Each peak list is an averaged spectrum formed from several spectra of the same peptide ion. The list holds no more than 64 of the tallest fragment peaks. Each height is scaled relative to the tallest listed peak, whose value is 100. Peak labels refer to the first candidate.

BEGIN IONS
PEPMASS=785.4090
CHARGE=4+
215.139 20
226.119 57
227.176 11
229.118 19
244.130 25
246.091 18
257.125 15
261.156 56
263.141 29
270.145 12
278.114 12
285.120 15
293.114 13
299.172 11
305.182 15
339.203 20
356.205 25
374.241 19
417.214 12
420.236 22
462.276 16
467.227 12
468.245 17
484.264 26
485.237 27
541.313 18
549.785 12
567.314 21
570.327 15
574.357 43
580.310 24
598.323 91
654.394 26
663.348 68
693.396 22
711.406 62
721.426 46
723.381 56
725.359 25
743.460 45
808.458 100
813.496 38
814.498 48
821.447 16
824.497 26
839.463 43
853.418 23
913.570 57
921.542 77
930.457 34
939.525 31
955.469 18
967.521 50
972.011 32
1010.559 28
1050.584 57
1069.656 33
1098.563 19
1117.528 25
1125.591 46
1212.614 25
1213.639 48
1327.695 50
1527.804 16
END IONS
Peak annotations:
y7	808.46
b7	598.32
y8	921.54
b8	711.41
y9	1050.58
y2	261.16
b10	967.52
y11	1327.70
y10	1213.64
y6	721.43
b9	839.46
y5	574.36
a10	939.53
b6	485.24
b12	1212.61
y2-NH3	244.13
b7-H2O	580.31
b8-H2O	693.40
y3	374.24
b11	1098.56
int MN	246.09
y13	1527.80
b9-H2O	821.45
a7	570.33
int QQ	257.13
int YE	293.11
b3	270.15
b6-H2O	467.23
int NY	278.11
int LL	227.18
int NLA	299.17
Ranking: {"TPASGALLQQMNLASQSLNYELSFISINK": "99%"}
Mods: none; Molecular formula: C138H224N36O45S; Matched intensity: 52%; Bonds covered: 18 of 28

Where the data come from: This sample is of Escherichia coli origin. The experiment used HCD for fragmentation.